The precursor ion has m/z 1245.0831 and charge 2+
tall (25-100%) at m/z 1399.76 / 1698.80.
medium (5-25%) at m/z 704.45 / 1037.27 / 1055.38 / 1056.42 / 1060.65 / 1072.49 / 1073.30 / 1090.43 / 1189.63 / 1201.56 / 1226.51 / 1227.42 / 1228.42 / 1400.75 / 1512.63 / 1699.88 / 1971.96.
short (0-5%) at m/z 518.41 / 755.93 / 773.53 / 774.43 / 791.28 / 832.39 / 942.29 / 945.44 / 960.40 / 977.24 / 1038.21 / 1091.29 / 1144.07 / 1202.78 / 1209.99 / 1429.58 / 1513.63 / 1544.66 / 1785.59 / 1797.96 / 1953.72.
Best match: SDSSNSNVGEIPLEDLQSVVEDR
Confidence in the match: very strong, 99%
Other candidates: none
Modified residues: none | Calculated monoisotopic mass: 2488.1565 Da | Error: -2.0 ppm | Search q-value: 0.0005
Fragment matches:
518.41 → y(4)
704.45 → y(6)
832.39 → y(7)
945.44 → y(8)
1060.65 → y(9)
1189.63 → y(10)
1399.76 → y(12)
1512.63 → y(13)
1698.80 → y(15)
1797.96 → y(16)
1144.07 → y(21)(2+)
1201.56 → y(22)(2+)
791.28 → b(8)
977.24 → b(10)
1090.43 → b(11)
1429.58 → b(14)
1544.66 → b(15)
1971.96 → b(19)
960.40 → b(10)-NH3
1072.49 → b(11)-H2O
1073.30 → b(11)-NH3
1953.72 → b(19)-H2O
1091.29 → b(11) iso1
1400.75 → y(12) iso1
1513.63 → y(13) iso1
1699.88 → y(15) iso1

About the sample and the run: The specimen is from Saccharomyces cerevisiae. The sample: material: daughter cells; treatment: alpha-factor synchronization; time: one cell cycle after G1 release; fraction: fraction 1. Protein cleavage by trypsin. Acquisition instrument: LTQ Orbitrap. Fragment masses are of low resolution, good to about 0.5 m/z.